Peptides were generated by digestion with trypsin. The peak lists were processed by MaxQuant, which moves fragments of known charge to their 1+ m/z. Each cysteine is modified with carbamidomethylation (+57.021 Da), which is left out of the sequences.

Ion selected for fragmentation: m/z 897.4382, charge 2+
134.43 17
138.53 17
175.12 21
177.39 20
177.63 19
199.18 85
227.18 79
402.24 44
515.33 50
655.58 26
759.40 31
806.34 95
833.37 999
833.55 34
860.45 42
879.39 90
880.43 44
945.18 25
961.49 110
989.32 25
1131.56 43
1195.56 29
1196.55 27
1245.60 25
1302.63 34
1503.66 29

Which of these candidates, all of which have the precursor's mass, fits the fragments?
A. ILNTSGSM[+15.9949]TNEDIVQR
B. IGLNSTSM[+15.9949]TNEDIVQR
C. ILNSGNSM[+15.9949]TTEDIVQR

Candidate C: ILNSGNSM[+15.9949]TTEDIVQR. A count of matched b and y ions gives 5 for A, 4 for B and 9 for C.

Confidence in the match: high
Peak assignments:
  833.37 b8
  961.49 y8
  199.18 a2
  227.18 b2
  515.33 y4
  402.24 y3
  1131.56 y10-CH4SO
  860.45 y7
  1302.63 y12-CH4SO
  759.40 y6
  1195.56 y10
  1245.60 y11-CH4SO
  175.12 y1